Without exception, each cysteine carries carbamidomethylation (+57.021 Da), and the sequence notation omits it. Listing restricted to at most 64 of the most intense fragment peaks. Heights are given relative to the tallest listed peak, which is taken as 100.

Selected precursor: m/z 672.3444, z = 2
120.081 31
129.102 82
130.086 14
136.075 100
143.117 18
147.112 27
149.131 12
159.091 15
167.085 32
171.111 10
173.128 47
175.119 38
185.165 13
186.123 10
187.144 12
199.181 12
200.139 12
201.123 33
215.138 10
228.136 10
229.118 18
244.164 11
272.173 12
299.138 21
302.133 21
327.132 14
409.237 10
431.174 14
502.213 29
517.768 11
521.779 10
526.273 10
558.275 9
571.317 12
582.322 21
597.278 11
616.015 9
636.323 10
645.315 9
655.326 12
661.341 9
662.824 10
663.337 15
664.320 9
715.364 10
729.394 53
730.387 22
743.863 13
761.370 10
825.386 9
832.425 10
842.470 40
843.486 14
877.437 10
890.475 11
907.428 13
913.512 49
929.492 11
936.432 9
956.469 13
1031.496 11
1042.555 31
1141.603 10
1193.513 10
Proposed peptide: SDVEAIFSKYGK, confident
Modified residues: none
Error: -2.0 ppm
Intensity explained: 52%
Precursor neutral mass: 1342.674 Da
Annotation:
120.081 31 imm. F
129.102 82 y1-H2O
130.086 14 y1-NH3
136.075 100 imm. Y
143.117 18 none
147.112 27 y1
149.131 12 none
159.091 15 none
167.085 32 none
171.111 10 none
173.128 47 none
175.119 38 none
185.165 13 none
186.123 10 y2-H2O
187.144 12 none
199.181 12 none
200.139 12 none
201.123 33 internal VE-CO
215.138 10 none
228.136 10 none
229.118 18 internal VE
244.164 11 none
272.173 12 none
299.138 21 none
302.133 21 b3
327.132 14 none
409.237 10 none
431.174 14 b4
502.213 29 b5
517.768 11 none
521.779 10 y9(2+)
526.273 10 none
558.275 9 none
571.317 12 y10(2+)
582.322 21 y5
597.278 11 b6-H2O
616.015 9 none
636.323 10 none
645.315 9 none
655.326 12 none
661.341 9 none
662.824 10 none
663.337 15 precursor-H2O(2+)
664.320 9 none
715.364 10 none
729.394 53 y6
730.387 22 none
743.863 13 none
761.370 10 none
825.386 9 none
832.425 10 none
842.470 40 y7
843.486 14 none
877.437 10 none
890.475 11 none
907.428 13 none
913.512 49 y8
929.492 11 none
936.432 9 none
956.469 13 none
1031.496 11 none
1042.555 31 y9
1141.603 10 y10
1193.513 10 none

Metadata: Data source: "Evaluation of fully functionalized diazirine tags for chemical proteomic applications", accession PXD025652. The sample under study is from Homo sapiens. The peptides come from proteins digested with trypsin. The peptide ions were fragmented by HCD; the mass spectrometer was Orbitrap Fusion Lumos.